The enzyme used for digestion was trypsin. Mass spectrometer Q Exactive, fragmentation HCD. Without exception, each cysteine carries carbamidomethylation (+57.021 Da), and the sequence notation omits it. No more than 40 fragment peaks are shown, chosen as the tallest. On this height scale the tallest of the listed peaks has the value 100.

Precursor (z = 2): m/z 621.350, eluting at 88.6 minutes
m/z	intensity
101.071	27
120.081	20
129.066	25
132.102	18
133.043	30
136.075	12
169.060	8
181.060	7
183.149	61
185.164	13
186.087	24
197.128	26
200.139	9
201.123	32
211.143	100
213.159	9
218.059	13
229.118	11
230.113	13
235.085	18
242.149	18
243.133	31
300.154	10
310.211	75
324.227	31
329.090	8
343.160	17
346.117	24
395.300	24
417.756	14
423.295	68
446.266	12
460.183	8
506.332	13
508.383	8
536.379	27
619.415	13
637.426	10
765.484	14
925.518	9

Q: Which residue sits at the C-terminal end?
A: Leucine or isoleucine (L/I)

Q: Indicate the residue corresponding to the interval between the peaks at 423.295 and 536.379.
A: The two peaks differ by 113.084; this matches leucine or isoleucine (L/I), residue mass 113.084.

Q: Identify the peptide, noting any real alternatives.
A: IPIVITQCGQL
Conf.: 99%

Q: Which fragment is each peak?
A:
101.071: imm. Q
132.102: y1
133.043: imm. C(cam)
183.149: a2
185.164: int(IV-CO)
186.087: int(GQ)
211.143: b2
213.159: int(IV)
218.059: int(CG)
230.113: int(TQ)
242.149: y2-H2O
243.133: y2-NH3
300.154: y3-NH3
310.211: int(PIV)
324.227: b3
346.117: int(QCG)
395.300: a4
423.295: b4
460.183: y4-NH3
508.383: a5
536.379: b5
619.415: b6-H2O
637.426: b6
765.484: b7
925.518: b8

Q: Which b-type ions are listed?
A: b2, b3, b4, b5, b6, b7 and b8.

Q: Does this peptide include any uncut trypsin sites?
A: No missed cleavages.

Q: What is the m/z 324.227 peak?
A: What appears at m/z 324.227 is b3, namely the first 3 residues (IPI), charge 1+.